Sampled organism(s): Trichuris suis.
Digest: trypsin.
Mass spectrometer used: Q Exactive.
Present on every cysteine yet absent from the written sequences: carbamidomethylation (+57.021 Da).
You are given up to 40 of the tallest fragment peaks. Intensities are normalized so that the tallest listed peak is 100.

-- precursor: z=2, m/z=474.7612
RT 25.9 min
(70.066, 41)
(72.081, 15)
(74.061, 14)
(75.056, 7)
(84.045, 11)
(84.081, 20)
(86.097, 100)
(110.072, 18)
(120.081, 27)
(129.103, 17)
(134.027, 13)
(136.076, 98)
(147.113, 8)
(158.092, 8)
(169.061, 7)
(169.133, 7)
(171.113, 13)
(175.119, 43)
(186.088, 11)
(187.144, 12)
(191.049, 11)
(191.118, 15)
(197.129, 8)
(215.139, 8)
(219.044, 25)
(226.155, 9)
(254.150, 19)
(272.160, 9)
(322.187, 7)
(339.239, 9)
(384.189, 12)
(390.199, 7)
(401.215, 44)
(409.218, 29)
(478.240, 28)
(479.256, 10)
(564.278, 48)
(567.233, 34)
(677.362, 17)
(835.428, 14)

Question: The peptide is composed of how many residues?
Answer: Length: 8 residues.

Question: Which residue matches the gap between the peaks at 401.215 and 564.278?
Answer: The residue matching the gap of 163.063 is tyrosine (Y), residue mass 163.063.

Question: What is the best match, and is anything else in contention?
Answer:
#1 LGTLYPER (prob. 0.99)

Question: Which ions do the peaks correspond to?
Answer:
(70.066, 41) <Imm-P>
(72.081, 15) <?>
(74.061, 14) <Imm-T>
(75.056, 7) <?>
(84.045, 11) <Imm-E-H2O>
(84.081, 20) <?>
(86.097, 100) <Imm-L/I>
(110.072, 18) <?>
(120.081, 27) <?>
(129.103, 17) <?>
(134.027, 13) <?>
(136.076, 98) <Imm-Y>
(147.113, 8) <?>
(158.092, 8) <y(1)-NH3>
(169.061, 7) <?>
(169.133, 7) <?>
(171.113, 13) <b(2)>
(175.119, 43) <y(1)>
(186.088, 11) <?>
(187.144, 12) <internal TL-CO>
(191.049, 11) <?>
(191.118, 15) <?>
(197.129, 8) <internal TL-H2O>
(215.139, 8) <internal TL>
(219.044, 25) <?>
(226.155, 9) <?>
(254.150, 19) <b(3)-H2O>
(272.160, 9) <b(3)>
(322.187, 7) <?>
(339.239, 9) <?>
(384.189, 12) <y(3)-NH3>
(390.199, 7) <?>
(401.215, 44) <y(3)>
(409.218, 29) <y(7)-H2O(2+)>
(478.240, 28) <?>
(479.256, 10) <?>
(564.278, 48) <y(4)>
(567.233, 34) <?>
(677.362, 17) <y(5)>
(835.428, 14) <y(7)>

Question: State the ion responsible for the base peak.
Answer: The m/z 86.097 peak is Imm-L/I, meaning the immonium ion of leucine or isoleucine.

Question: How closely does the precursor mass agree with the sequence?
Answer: The calculated m/z is 474.7611, so the error is +0.2 ppm.